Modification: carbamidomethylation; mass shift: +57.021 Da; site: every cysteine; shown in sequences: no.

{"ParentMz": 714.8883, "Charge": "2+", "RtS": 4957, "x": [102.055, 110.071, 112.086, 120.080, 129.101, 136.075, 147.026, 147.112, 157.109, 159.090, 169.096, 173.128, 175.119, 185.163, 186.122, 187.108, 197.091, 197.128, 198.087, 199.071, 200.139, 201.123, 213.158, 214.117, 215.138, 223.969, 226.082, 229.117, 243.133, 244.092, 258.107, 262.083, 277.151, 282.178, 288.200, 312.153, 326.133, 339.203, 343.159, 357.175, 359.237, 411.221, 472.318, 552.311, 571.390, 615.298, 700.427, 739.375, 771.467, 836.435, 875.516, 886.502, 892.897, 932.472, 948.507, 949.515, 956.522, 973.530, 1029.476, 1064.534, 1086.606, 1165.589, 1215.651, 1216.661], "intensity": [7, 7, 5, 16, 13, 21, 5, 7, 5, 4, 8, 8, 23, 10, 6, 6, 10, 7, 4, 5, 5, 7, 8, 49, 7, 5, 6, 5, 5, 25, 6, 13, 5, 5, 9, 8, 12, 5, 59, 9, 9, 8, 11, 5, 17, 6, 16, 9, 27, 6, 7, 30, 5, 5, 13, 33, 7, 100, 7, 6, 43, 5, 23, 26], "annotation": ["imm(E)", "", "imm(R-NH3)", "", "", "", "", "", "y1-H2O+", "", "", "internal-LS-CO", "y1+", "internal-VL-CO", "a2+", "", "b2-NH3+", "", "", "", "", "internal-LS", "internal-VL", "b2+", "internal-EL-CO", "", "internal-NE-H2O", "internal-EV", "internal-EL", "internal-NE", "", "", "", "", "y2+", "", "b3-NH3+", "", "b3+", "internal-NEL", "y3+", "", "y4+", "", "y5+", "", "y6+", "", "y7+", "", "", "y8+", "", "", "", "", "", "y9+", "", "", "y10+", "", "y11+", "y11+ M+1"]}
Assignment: VNELSDAEVLAIR
Confidence: 99%
Mods: none | Formula: C61H105N17O22 | Theoretical neutral mass: 1427.7620 Da | Precursor mass error: +0.0 ppm | Intensity explained: 68% | Backbone bonds with an ion: 11 of 12 | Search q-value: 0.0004 | Measured neutral mass: 1427.762 Da | Order taken from the database: V1-N2

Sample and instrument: Recorded for this sample: organism: bacterioplankton community (unclassified bacteria); material: seawater, 0.2-3 µm filter fraction (free-living bacteria); setting: coastal North Sea, 1 m depth, spring phytoplankton bloom; time: sampling day 7; time of day: 9 pm (late); fraction: gel slice 19. Protease: trypsin. Mass spectrometer Q Exactive, fragmentation HCD.